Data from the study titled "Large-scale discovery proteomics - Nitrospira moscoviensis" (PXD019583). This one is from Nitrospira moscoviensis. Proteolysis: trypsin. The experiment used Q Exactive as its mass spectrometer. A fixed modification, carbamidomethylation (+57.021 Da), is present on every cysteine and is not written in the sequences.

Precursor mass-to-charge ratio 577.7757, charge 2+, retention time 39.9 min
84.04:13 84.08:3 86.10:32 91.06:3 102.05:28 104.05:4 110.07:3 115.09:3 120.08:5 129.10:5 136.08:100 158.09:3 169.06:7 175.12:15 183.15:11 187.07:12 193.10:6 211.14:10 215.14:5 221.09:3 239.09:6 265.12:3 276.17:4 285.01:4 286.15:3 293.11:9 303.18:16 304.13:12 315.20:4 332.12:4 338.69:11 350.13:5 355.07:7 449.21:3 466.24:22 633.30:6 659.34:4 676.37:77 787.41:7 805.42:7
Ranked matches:
#1 EGYEPLYGAR 0.99
Mods: none
Calculated monoisotopic mass: 1153.5404 Da
Matched intensity: 85%
Bonds covered: 6 of 9
Protein match: Negative regulator of genetic competence ClpC/MecB (clpC, A0A0K2GD33)
Fragment matches:
| m/z | ion |
|---|---|
| 175.12 | y1 |
| 303.18 | y3 |
| 466.24 | y4 |
| 676.37 | y6 |
| 338.69 | y6^2+ |
| 805.42 | y7 |
| 187.07 | b2 |
| 350.13 | b3 |
| 158.09 | y1-17 |
| 286.15 | y3-17 |
| 449.21 | y4-17 |
| 659.34 | y6-17 |
| 787.41 | y7-18 |
| 169.06 | b2-18 |
| 332.12 | b3-18 |
| 102.05 | a1 |
| 183.15 | int. PL-28 |
| 193.10 | int. GY-28 |
| 211.14 | int. PL |
| 221.09 | int. GY |
| 265.12 | int. YE-28 |
| 293.11 | int. YE |
| 84.04 | imm(E-18) |
| 86.10 | imm(L/I) |
| 136.08 | imm(Y) |